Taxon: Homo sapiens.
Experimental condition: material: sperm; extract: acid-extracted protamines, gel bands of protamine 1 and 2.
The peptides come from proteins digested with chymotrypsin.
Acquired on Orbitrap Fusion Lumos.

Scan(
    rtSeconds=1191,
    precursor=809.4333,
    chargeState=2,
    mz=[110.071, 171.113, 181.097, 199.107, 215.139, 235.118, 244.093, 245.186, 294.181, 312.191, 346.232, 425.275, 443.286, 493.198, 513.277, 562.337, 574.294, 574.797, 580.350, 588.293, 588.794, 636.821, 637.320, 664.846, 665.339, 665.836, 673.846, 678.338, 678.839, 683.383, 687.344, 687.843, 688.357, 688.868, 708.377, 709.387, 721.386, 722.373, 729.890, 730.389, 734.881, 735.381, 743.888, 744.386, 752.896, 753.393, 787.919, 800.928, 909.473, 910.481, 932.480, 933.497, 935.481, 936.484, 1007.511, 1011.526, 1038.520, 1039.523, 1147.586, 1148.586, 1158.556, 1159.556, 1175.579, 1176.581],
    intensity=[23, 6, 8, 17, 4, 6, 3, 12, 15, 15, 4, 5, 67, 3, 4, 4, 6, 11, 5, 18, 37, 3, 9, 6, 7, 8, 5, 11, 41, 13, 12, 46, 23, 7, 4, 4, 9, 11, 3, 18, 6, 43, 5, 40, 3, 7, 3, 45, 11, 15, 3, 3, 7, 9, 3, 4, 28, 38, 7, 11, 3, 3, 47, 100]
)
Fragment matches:
110.071: immonium H
171.113: int. VA
181.097: int. PT-H2O
199.107: int. PT
215.139: int. TL
235.118: int. HP
244.093: b2+
245.186: y2+
294.181: int. PTL-H2O
312.191: int. PTL
346.232: y3+
425.275: y4-H2O+
443.286: y4+
513.277: b4+
562.337: y5-H2O+
580.350: y5+
588.293: b10++
636.821: b11++
678.338: b12-H2O++
683.383: b6+
687.344: b12++
709.387: y6+
734.881: b13-H2O++
743.888: b13++
909.473: b8+
935.481: y8+
1038.520: b9+
1147.586: a10+
1158.556: b10-NH3+
1159.556: b10-NH3+ isotope
1175.579: b10+
Likeliest peptide: NELRVAPEEHPTLL, probability 99%
PTMs: none
Elemental formula: C71H116N20O23
Precursor mass error: -0.1 ppm
Explained intensity: 39%
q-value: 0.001
Observed mass: 1616.852 Da
Order not fixed by the main ion series: N1-E2, L3-R4, V5-A6, P7-E8